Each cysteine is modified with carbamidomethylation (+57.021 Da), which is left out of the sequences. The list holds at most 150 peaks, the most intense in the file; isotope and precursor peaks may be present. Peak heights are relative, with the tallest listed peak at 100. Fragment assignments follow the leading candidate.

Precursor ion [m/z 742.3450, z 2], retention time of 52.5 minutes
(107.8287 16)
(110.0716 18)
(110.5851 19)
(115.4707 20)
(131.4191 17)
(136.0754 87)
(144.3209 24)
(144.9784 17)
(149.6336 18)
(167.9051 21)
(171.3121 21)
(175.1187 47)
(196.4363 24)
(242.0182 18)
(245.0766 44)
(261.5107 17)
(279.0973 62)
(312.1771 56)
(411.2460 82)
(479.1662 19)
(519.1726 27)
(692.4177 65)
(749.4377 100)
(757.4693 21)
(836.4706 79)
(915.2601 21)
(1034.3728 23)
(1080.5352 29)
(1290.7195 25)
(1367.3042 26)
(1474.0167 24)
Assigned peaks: y1 +R (175.12), y2 +H (312.18), y3 +V (411.25), y6 +PAI (692.42), y7 +G (749.44), y8 +S (836.47), y10 +DE (1080.54), b4 (519.17), internal DE (245.08), internal YD (279.10), imm. H (110.07), imm. Y (136.08)
Best hit: (pyro)-QEYDESGPAIVHR
Chance of being right: 99%
PTMs: cyclisation to pyroglutamate on the N-terminus; Formula: C64H94N18O23; Theoretical neutral mass: 1482.6739 Da; Backbone bonds with an ion: 8 of 12; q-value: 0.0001; Neutral mass: 1482.675 Da; Stretches of unproven order: Q1-Y3, P8-I10

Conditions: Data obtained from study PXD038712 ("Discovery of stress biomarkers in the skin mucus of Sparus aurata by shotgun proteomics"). The material is from Sparus aurata. Experimental condition: material: skin mucus; treatment: hypoxia. Enzyme used for proteolysis: trypsin. For these measurements the instrument was Q Exactive.